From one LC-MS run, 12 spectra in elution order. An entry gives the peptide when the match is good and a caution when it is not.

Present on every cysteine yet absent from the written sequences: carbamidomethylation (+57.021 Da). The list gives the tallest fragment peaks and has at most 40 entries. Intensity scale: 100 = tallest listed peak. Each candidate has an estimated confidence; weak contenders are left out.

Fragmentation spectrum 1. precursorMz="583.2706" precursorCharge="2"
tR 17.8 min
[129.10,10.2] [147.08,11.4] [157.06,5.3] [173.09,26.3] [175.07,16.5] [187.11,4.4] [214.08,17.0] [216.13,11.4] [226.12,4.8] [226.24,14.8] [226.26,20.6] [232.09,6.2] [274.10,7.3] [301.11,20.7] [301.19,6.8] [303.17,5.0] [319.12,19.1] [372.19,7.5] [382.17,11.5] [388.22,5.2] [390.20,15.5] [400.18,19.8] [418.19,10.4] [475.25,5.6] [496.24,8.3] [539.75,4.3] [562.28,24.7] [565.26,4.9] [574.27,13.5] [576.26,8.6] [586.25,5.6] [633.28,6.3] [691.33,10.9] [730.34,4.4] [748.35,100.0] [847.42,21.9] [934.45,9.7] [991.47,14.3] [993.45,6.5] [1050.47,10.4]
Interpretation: KSSDDDKENK
Probability: 90%
Assignments: y1-H2O 129.10 | b2 216.13 | b3 303.17 | y3-H2O 372.19 | y3 390.20 | b4-H2O 400.18 | b4 418.19 | p-H2O²⁺ 574.27 | y6-H2O 730.34 | y6 748.35

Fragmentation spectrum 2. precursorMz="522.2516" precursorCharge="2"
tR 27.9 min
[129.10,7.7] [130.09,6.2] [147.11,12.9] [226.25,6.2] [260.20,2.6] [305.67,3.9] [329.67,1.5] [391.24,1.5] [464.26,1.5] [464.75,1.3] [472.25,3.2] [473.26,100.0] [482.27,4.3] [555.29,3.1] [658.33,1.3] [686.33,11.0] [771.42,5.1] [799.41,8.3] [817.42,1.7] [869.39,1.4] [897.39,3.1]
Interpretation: LRSDT(+79.97)MIK
Probability: 90%
Could also be: LRS(+79.97)DTMIK (5%)
Assignments, assuming the first: y1-H2O 129.10 | y1-NH3 130.09 | y1 147.11 | y2 260.20 | y3 391.24 | b4 472.25 | p-H3PO4²⁺ 473.26 | b5-H3PO4 555.29 | b6-H3PO4 686.33 | b7-H3PO4 799.41 | a7 869.39 | b7 897.39

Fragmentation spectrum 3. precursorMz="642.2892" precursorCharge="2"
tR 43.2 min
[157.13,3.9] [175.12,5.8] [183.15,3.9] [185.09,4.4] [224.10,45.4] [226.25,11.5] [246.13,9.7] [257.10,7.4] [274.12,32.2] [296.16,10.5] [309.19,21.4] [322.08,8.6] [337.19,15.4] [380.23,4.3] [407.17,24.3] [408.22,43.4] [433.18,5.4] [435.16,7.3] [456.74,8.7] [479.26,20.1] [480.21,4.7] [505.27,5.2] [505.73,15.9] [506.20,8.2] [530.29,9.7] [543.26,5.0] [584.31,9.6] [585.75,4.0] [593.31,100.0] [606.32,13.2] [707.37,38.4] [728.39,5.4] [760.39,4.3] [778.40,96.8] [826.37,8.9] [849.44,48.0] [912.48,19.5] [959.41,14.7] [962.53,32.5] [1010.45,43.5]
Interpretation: LCPSPLSQSS(+79.97)K
Probability: 60%
Could also be: LCPSPLSQS(+79.97)SK (20%); LCPSPLS(+79.97)QSSK (10%)
Assignments, assuming the first: a2 246.13 | b2 274.12 | y9-H3PO4²⁺ 456.74 | y9²⁺ 505.73 | y10²⁺ 585.75 | y7-H3PO4 728.39 | y7 826.37 | y9-H3PO4 912.48 | y9 1010.45

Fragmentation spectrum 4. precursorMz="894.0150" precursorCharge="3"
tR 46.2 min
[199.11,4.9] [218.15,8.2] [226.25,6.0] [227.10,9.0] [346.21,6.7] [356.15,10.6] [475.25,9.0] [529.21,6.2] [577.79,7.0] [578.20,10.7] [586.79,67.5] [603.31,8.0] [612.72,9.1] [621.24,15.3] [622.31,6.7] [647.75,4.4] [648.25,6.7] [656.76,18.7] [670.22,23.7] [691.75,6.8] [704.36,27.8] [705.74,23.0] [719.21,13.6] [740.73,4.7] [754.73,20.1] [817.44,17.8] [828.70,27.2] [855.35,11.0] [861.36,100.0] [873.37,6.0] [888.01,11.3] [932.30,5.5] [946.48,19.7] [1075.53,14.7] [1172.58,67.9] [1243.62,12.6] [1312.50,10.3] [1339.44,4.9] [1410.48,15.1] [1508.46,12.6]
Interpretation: (+42.01)-SDNKDRDS(+79.97)DS(+79.97)DAPEELTQEQAK
Probability: 80%
Could also be: (+42.01)-S(+79.97)DNKDRDSDS(+79.97)DAPEELTQEQAK (20%)
Assignments, assuming the first: internal PE-CO 199.11 | y2 218.15 | internal PE 227.10 | y3 346.21 | internal PEE 356.15 | y4 475.25 | b9-H3PO4²⁺ 529.21 | y10-H2O²⁺ 577.79 | b9²⁺ 578.20 | y10²⁺ 586.79 | y5 603.31 | b10-H3PO4²⁺ 612.72 | y11²⁺ 622.31 | b11-H3PO4²⁺ 670.22 | y6 704.36 | b12-H3PO4²⁺ 705.74 | b11²⁺ 719.21 | b12²⁺ 754.73 | y7 817.44 | b7-H2O 855.35 | p-H3PO4³⁺ 861.36 | b7 873.37 | p-H2O³⁺ 888.01 | b15²⁺ 932.30 | y8 946.48 | y9 1075.53 | y10 1172.58 | y11 1243.62 | b11-H3PO4 1339.44 | b12-H3PO4 1410.48 | b12 1508.46

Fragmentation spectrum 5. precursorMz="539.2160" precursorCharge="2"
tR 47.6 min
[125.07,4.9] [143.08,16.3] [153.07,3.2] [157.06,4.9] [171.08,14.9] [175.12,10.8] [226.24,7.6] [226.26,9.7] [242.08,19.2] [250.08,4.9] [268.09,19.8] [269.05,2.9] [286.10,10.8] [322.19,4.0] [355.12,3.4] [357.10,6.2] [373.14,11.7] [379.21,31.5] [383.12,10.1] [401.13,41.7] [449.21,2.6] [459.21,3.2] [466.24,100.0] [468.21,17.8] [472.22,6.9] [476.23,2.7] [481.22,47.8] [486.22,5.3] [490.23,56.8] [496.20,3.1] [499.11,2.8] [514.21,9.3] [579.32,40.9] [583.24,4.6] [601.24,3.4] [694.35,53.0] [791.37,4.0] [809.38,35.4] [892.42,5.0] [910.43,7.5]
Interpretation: S(+79.97)TDDLSGFR
Probability: 98%
Assignments: b2-H3PO4 171.08 | y1 175.12 | b2 269.05 | b3-H3PO4 286.10 | y2 322.19 | y3 379.21 | b4-H3PO4 401.13 | y4-NH3 449.21 | y4 466.24 | p-H3PO4²⁺ 490.23 | b4 499.11 | b5-H3PO4 514.21 | y5 579.32 | b6-H3PO4 601.24 | y6 694.35 | y7-H2O 791.37 | y7 809.38 | y8-H2O 892.42 | y8 910.43

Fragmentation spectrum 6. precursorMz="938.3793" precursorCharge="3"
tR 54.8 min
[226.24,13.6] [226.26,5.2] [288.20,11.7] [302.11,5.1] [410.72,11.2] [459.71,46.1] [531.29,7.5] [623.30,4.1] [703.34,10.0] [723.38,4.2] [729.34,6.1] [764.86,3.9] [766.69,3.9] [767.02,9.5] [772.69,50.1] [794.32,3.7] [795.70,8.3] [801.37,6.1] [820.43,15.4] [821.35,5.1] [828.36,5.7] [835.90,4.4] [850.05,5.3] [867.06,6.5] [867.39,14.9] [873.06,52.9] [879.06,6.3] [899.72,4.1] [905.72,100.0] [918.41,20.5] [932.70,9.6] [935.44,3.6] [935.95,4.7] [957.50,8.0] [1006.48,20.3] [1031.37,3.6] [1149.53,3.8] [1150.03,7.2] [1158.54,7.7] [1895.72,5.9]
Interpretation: MYQGAGGEAGGPGASGMDDDAPPAS(+79.97)GGAGPK
Probability: 60%
Assignments: y10-H3PO4²⁺ 410.72 | y10²⁺ 459.71 | y9-H3PO4 723.38 | b8 794.32 | y10-H3PO4 820.43 | y9 821.35 | p-H3PO4³⁺ 905.72 | y10 918.41 | p-NH3³⁺ 932.70 | b21 1895.72

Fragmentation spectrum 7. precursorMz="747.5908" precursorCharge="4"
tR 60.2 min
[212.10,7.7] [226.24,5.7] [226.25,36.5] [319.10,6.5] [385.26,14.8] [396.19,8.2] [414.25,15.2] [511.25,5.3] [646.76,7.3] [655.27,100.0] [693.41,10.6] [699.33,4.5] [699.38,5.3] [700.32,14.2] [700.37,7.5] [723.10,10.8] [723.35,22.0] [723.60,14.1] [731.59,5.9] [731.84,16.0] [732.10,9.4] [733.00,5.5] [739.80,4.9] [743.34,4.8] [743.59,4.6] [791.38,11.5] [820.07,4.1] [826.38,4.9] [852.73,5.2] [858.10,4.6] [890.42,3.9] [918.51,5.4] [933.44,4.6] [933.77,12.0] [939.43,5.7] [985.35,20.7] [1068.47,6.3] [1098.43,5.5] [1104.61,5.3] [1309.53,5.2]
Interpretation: (+42.01)-M(+15.99)EIETRPHISGDEKEEEQPLS(+79.97)PAAR
Probability: 60%
Assignments: b2 319.10 | y7²⁺ 396.19 | y4 414.25 | y7-H3PO4 693.41 | p-H3PO4⁴⁺ 723.10 | p-H3PO4⁴⁺+i 723.35 | p-H3PO4⁴⁺+2i 723.60 | p-CH4SO⁴⁺ 731.59 | p-CH4SO⁴⁺+i 731.84 | p-CH4SO⁴⁺+2i 732.10 | b18³⁺ 733.00 | p-NH3⁴⁺ 743.34 | p-NH3⁴⁺+i 743.59 | y7 791.38 | y22³⁺ 852.73 | y23³⁺ 890.42 | y24³⁺ 933.44 | y24³⁺+i 933.77

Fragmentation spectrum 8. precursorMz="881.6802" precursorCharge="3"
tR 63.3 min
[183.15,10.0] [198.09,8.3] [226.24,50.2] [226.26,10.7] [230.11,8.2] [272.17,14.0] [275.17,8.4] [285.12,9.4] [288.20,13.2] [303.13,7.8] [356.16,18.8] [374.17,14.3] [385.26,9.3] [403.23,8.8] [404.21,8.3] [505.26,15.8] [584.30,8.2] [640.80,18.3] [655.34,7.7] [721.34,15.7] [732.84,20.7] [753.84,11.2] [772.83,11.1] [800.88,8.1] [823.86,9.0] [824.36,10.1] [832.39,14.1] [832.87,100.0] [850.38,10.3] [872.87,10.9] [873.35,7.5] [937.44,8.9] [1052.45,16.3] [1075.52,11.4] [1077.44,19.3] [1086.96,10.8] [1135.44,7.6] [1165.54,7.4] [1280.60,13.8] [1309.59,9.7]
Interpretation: ASGSAPIAGLSDTSS(+79.97)DS(+79.97)EESETEQK
Probability: 15%
Could also be: ASGSAPIAGLS(+79.97)DTSSDS(+79.97)EESETEQK (15%); ASGSAPIAGLSDTS(+79.97)SDS(+79.97)EESETEQK (15%); ASGSAPIAGLS(+79.97)DTSS(+79.97)DSEESETEQK (10%)
Assignments, assuming the first: b3-H2O 198.09 | y2 275.17 | b4-H2O 285.12 | b4 303.13 | b5-H2O 356.16 | b5 374.17 | y3 404.21 | y4 505.26 | b7 584.30 | b8 655.34 | y6 721.34 | y7 850.38 | y20²⁺ 1135.44

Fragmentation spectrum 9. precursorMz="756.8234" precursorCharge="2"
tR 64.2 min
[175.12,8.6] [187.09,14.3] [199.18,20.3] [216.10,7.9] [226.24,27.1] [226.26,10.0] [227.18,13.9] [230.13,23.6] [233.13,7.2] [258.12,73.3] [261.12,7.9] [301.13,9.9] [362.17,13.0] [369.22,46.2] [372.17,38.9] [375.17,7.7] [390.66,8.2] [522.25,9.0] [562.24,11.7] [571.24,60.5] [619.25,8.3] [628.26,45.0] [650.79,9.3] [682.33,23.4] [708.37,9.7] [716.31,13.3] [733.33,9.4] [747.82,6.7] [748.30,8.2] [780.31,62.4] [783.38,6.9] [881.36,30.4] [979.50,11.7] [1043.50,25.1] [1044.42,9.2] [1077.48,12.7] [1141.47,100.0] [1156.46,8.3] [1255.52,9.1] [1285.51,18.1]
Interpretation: AWNPYTPM(+15.99)S(+79.97)PPR
Probability: 99%
Assignments: y1 175.12 | a2 230.13 | internal PY-CO 233.13 | b2 258.12 | internal PY 261.12 | internal WN 301.13 | internal PYT 362.17 | y3 369.22 | b3 372.17 | internal NPY 375.17 | y6²⁺ 390.66 | y9-H3PO4²⁺ 522.25 | y9-H2O²⁺ 562.24 | y9²⁺ 571.24 | y10-H2O²⁺ 619.25 | y10²⁺ 628.26 | y6-H3PO4 682.33 | b6-NH3 716.31 | b6 733.33 | p-H2O²⁺ 747.82 | p-NH3²⁺ 748.30 | y6 780.31 | y7-H3PO4 783.38 | y7 881.36 | y9-H3PO4 1043.50 | y8 1044.42 | y9-CH4SO 1077.48 | y9 1141.47 | y10 1255.52

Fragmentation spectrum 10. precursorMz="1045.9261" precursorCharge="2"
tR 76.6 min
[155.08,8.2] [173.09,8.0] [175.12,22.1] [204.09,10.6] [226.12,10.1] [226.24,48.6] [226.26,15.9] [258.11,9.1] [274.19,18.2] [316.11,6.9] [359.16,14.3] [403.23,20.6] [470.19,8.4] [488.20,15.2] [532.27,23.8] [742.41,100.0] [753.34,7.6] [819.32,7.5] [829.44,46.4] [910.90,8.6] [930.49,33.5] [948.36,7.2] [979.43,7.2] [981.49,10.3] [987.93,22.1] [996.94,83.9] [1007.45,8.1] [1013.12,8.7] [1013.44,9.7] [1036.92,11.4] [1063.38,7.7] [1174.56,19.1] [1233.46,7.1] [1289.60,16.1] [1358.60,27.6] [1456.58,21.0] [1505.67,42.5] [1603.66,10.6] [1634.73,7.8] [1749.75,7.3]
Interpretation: ATADEFS(+79.97)DEDTSPIEEVR
Probability: 99%
Assignments: b2-H2O 155.08 | b2 173.09 | y1 175.12 | b3-H2O 226.12 | y2 274.19 | internal ADE 316.11 | b4 359.16 | y3 403.23 | b5-H2O 470.19 | b5 488.20 | y4 532.27 | y6 742.41 | y13-H3PO4²⁺ 753.34 | b8-H3PO4 819.32 | y7 829.44 | y16-H3PO4²⁺ 910.90 | y8 930.49 | b9-H3PO4 948.36 | p-H3PO4²⁺ 996.94 | p-H2O²⁺ 1036.92 | b10-H3PO4 1063.38 | y10 1174.56 | y11 1289.60 | y12-H3PO4 1358.60 | y12 1456.58 | y13-H3PO4 1505.67 | y13 1603.66 | y14-H3PO4 1634.73 | y15-H3PO4 1749.75

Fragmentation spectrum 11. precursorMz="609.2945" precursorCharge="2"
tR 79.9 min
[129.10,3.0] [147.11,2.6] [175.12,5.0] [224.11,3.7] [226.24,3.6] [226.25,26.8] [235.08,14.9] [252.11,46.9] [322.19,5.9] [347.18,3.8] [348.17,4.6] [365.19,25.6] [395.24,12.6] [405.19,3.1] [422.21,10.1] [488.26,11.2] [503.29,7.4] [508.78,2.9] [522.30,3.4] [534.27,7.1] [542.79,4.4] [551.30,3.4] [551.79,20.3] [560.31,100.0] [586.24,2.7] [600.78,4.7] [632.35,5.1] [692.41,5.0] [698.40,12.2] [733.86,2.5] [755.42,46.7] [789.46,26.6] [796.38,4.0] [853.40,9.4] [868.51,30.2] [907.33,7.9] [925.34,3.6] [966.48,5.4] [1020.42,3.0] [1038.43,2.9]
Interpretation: NHLGPLPS(+79.97)FR
Probability: 99%
Assignments: y1 175.12 | a2 224.11 | b2-NH3 235.08 | b2 252.11 | y2 322.19 | b3-H2O 347.18 | b3-NH3 348.17 | b3 365.19 | b4-NH3 405.19 | b4 422.21 | y4-H3PO4 488.26 | y9-H3PO4²⁺ 503.29 | p-H3PO4²⁺ 560.31 | y4 586.24 | p-NH3²⁺ 600.78 | b6 632.35 | y6-H3PO4 698.40 | y7-H3PO4 755.42 | y6 796.38 | y7 853.40 | y8-H3PO4 868.51 | y8 966.48

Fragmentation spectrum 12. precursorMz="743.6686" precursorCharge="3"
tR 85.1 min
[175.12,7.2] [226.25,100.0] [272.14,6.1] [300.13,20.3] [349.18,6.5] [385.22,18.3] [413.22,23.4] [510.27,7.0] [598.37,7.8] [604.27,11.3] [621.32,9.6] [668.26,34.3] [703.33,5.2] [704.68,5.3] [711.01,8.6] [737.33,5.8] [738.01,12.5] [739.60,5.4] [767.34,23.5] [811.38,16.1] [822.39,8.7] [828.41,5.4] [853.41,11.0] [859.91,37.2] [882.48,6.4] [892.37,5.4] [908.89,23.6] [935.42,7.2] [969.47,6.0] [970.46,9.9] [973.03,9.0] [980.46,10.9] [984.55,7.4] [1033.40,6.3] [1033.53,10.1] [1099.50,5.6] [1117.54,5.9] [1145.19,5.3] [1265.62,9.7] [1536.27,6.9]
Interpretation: LGGGGAPPPLTDYS(+79.97)VVGM(+15.99)DSSR
Probability: 90%
Assignments: y1 175.12 | y3 349.18 | a6 385.22 | b6 413.22 | b7 510.27 | y6-CH4SO 604.27 | internal PPPLTD 621.32 | y6 668.26 | p-H3PO4³⁺ 711.01 | y7 767.34 | y15-H3PO4²⁺ 811.38 | y16-H3PO4²⁺ 859.91 | y16²⁺ 908.89 | y9-H3PO4 935.42 | y9 1033.40 | b12 1033.53 | b14-H3PO4 1265.62

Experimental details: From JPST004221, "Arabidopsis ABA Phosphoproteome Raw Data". Organism(s): Arabidopsis thaliana. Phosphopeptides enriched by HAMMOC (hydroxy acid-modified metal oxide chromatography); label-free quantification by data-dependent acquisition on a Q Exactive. Experimental condition: strain: Col-0; genotype: wild type; material: root; treatment: abscisic acid (ABA); dose: 50 µM; time: 0 min; extract: phosphopeptide enrichment (HAMMOC). The proteins had been digested by trypsin. Recorded with HCD fragmentation (instrument: Q Exactive).